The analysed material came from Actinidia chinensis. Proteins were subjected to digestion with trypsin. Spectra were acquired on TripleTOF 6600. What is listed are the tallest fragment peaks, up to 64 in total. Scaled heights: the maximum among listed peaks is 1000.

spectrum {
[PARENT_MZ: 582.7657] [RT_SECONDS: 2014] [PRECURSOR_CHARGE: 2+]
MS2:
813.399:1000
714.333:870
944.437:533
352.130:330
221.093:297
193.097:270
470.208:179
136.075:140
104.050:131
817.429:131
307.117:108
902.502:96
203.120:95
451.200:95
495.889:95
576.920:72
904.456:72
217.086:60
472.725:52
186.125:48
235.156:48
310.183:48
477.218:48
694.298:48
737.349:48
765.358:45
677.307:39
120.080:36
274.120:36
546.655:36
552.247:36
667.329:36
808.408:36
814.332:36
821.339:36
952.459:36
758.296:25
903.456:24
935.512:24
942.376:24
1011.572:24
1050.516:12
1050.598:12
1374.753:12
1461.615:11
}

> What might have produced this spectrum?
{"GYMVMLC(cam)YK": 0.99}

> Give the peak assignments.
104.050 immonium M | 136.075 immonium Y | 193.097 a2 | 221.093 b2 | 274.120 int. LC(cam) | 352.130 b3 | 451.200 b4 | 470.208 y3 | 472.725 y7 2+ | 677.307 b6-H2O | 714.333 y5 | 813.399 y6 | 944.437 y7

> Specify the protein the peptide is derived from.
Xylulose kinase (CEY00_Acc23857, A0A2R6Q0N6), residues 332 to 340 (shared; other genes: 1).

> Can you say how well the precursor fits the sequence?
Computed m/z 582.7661, giving -0.8 ppm error.

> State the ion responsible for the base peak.
You are looking at y6 at m/z 813.399, which corresponds to the last 6 residues (VMLCYK), charge 1+.

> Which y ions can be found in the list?
y3, y5, y6 and y7.